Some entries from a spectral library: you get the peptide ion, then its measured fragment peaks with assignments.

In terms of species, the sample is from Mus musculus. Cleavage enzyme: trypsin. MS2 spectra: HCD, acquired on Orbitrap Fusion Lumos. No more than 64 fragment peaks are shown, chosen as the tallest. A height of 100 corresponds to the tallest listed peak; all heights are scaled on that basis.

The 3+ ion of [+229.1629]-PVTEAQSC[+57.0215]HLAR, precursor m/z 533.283
1173.546 (10) 1075.550 (7) 1072.509 (8) 943.460 (23) 942.457 (9)(y8) 926.434 (10) 872.424 (18)(y7 iso1) 871.420 (17)(y7) 855.479 (13)(b6) 855.397 (21)
854.395 (12)(y7-NH3) 827.480 (6)(a6) 780.482 (9) 743.362 (67)(y6) 728.487 (8) 727.419 (36)(b5) 699.425 (9)(a5) 690.399 (11) 657.333 (27) 656.382 (100)(b4)
656.331 (26)(y5) 653.381 (10) 638.370 (7)(b4-H2O) 628.388 (19)(a4) 617.419 (8) 612.354 (6) 578.354 (7) 576.391 (8) 560.397 (8) 527.339 (54)(b3)
509.329 (32)(b3-H2O) 505.318 (6) 504.335 (15) 496.300 (37)(y4) 490.319 (10) 489.359 (12) 483.314 (8) 461.329 (10) 427.701 (8)(y7-NH3^2+) 426.292 (51)(b2)
398.297 (20)(a2) 385.129 (8)(int(SC[+57.0215]H)) 376.276 (46) 372.184 (7)(y6^2+) 364.747 (7) 362.260 (7) 359.240 (36)(y3) 319.689 (8) 298.097 (8)(int(C[+57.0215]H)) 255.168 (7)
251.150 (11)(int(HL)) 248.653 (9)(y4^2+) 246.156 (27)(y2) 230.170 (41)(intact tag) 223.155 (7)(int(HL-CO)) 199.652 (8) 178.204 (66) 178.197 (7) 175.119 (34)(y1) 169.097 (7)
158.092 (6)(y1-NH3) 150.118 (6) 136.076 (11) 133.043 (10)(Imm-C(cam))
Reliability: secure

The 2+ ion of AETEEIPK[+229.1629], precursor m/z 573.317
987.566 (2) 945.545 (1)(y6) 844.497 (2)(y5) 733.440 (2) 715.455 (5)(y4) 700.454 (1) 697.444 (1)(y4-H2O) 662.404 (2) 591.366 (2) 586.413 (7)(y3)
568.403 (1)(y3-H2O) 560.221 (1)(b5) 545.268 (4) 542.210 (3)(b5-H2O) 502.226 (5) 477.323 (2) 474.231 (9) 473.328 (100)(y2) 472.325 (1) 459.313 (2)
453.162 (1) 431.177 (3)(b4) 413.167 (4)(b4-H2O) 395.156 (1) 385.172 (1) 376.276 (16)(y1) 360.140 (10)(int(ETE)) 342.130 (4)(int(ETE-H2O)) 324.119 (2) 312.119 (1)
302.135 (4)(b3) 300.155 (1) 284.124 (5)(b3-H2O) 259.092 (4)(int(EE)) 241.082 (2)(int(EE-H2O)) 237.168 (2) 231.097 (12)(int(ET)) 230.170 (10)(intact tag) 215.139 (2) 213.087 (4)(int(ET-H2O))
203.102 (4)(int(ET-CO)) 201.087 (8)(b2) 197.128 (1) 195.076 (1) 185.092 (1) 178.202 (6) 173.092 (4)(a2) 171.113 (2) 155.081 (2) 143.118 (1)
Reliability: secure

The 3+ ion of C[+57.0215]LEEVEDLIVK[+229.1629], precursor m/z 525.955
902.517 (23) 875.345 (8)(b7) 874.522 (10) 857.334 (3)(b7-H2O) 789.434 (10) 787.523 (3) 760.316 (4)(b6) 753.498 (24) 692.381 (84) 674.439 (15)
664.387 (15) 656.445 (12) 639.403 (3) 631.275 (10)(b5) 603.281 (3)(a5) 588.428 (23)(y3) 585.409 (4) 579.297 (47) 561.355 (34) 551.302 (10)
544.329 (13) 543.345 (4) 532.207 (18)(b4) 518.190 (3) 517.343 (3) 514.196 (3)(b4-H2O) 475.344 (100)(y2) 472.324 (3) 433.297 (42) 416.234 (13)
403.164 (14)(b3) 381.147 (6) 376.276 (68)(y1) 372.176 (3)(int(LEE)) 358.161 (5)(int(EEV)) 344.146 (3)(int(VED)) 340.150 (4)(int(EEV-H2O)) 339.137 (4) 312.156 (3) 274.122 (14)(b2)
272.176 (7) 271.202 (3) 268.116 (4) 263.191 (11) 259.092 (7) 253.191 (9) 246.127 (17)(a2) 245.076 (3) 243.134 (3) 236.164 (4)
230.170 (26)(intact tag) 229.118 (3) 227.066 (4) 211.144 (7) 201.123 (2) 185.165 (4) 183.149 (8) 183.113 (3) 178.202 (29) 175.119 (3)
171.149 (3) 136.075 (3) 133.043 (3)(a1) 120.081 (3)
Reliability: secure